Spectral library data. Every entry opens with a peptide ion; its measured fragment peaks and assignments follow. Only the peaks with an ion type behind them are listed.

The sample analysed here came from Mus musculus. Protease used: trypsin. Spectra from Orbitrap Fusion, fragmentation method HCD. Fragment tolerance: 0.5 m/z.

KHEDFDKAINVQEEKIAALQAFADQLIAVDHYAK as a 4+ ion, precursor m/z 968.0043
120.22 8 imm F
129.10 25 y1-H2O
136.13 11 imm Y
147.07 10 y1
266.20 12 b2
381.23 10 y3
395.22 7 b3
458.85 7 y8(2+)
510.35 9 b4
518.28 25 y4
519.31 9 y4 13C
579.50 8 y10(2+)
633.39 25 y5
649.50 21 b11(2+)
672.63 11 y12(2+)
732.46 30 y6
770.39 26 b20(3+)
803.46 93 y7
804.47 40 y7 13C
842.83 45 b22(3+) or b14(2+)
866.77 43 b23(3+)
905.29 100 b24(3+)
916.51 94 y8
947.76 69 b25(3+)
1029.76 58 y19(2+) or y9
1090.51 19 b19(2+)
1154.70 35 b20(2+)
1190.47 45 b21(2+)
1264.00 20 b22(2+)
1272.63 34 y11
1273.69 25 y11 13C
1336.62 13 y24(2+)
1343.70 19 y12
1356.91 24 b24(2+)
1490.81 5 y13
1561.92 2 y14
1562.82 2 y14 13C
Confidence: 0.99